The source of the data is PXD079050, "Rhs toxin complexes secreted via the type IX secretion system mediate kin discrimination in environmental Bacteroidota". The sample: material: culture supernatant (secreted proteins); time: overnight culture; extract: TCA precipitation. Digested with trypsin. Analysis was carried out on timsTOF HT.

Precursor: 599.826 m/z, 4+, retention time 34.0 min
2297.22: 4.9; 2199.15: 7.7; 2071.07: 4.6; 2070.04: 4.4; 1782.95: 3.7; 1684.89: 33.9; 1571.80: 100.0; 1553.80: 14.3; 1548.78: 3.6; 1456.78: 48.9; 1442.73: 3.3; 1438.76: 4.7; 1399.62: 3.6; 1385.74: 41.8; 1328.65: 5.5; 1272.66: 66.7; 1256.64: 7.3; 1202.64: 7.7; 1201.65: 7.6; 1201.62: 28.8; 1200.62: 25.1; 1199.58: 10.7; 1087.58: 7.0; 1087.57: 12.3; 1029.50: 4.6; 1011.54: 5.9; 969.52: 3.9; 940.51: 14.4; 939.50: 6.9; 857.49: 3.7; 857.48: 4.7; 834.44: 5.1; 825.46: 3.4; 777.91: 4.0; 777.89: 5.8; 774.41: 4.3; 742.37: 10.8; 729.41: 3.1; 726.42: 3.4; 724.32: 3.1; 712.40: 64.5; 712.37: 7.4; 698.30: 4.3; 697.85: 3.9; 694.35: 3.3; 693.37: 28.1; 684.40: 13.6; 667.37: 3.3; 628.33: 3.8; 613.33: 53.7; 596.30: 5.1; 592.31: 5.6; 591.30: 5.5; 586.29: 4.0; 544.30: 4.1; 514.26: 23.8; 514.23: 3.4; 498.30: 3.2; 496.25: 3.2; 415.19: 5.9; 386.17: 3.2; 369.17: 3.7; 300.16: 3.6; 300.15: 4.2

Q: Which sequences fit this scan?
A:
1) VVKGNDVIDAIANTEKGANDKPK (confidence 0.99)

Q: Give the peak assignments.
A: 415.19 = internal-KGND, 498.30 = b5, 544.30 = y10++, 592.31 = y11-H2O++, 596.30 = b6-NH3, 613.33 = b6, 684.40 = a7, 693.37 = y13++, 712.37 = y7-NH3, 712.40 = b7, 777.89 = y15-NH3++, 825.46 = b16-H2O++, 834.44 = b16++, 857.48 = y8, 940.51 = b9, 1011.54 = b10, 1087.57 = y10, 1201.62 = y11, 1272.66 = y12, 1385.74 = y13, 1438.76 = y14-H2O, 1456.78 = y14, 1553.80 = y15-H2O, 1571.80 = y15, 1684.89 = y16, 2070.04 = y20, 2297.22 = y22

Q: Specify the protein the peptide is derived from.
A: peptidylprolyl isomerase (D1631_10020, A0A3M7TKY7), residues 151 to 173; it is shared, with other genes numbering 1.